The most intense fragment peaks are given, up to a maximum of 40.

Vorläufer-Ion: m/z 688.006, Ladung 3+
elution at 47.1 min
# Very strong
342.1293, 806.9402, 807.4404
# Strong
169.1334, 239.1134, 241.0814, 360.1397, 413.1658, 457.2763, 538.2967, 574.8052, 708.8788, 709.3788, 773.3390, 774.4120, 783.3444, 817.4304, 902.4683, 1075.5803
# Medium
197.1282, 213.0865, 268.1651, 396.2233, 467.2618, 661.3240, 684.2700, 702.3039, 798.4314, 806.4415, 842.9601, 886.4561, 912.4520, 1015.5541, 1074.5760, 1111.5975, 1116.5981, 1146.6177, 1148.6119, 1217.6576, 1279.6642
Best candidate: THAAGDMVYTLQLEDRNK (90%)
PTMs: none
Elemental formula: C87H140N26O30S
Calculated monoisotopic mass: 2060.9949 Da
Intensity explained: 18%
Bonds covered: 8 of 17
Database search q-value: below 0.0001
Protein match: Fibronectin type III domain-containing protein 3B (Fndc3b, Q6NWW9)
Residues: 988-1005
Taxon: Mus musculus
Precursor neutral mass: 2060.996 Da
Explained peaks: 661.32 y5, 774.41 y6, 902.47 y7, 1015.55 y8, 1116.60 y9, 1279.66 y10, 912.45 y16²⁺, 239.11 b2, 684.27 b7, 783.34 b8

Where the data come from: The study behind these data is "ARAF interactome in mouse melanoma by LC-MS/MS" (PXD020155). The sample analysed here came from Mus musculus. The sample: strain: NRAS-mutated mouse melanoma cells; material: cultured melanoma cells; medium: HAM F-12 with 10% fetal bovine serum; extract: anti-ARAF immunoprecipitation, on-bead tryptic digest. Protease: trypsin. The measurements used Q Exactive HF-X as the mass spectrometer and HCD for fragmentation.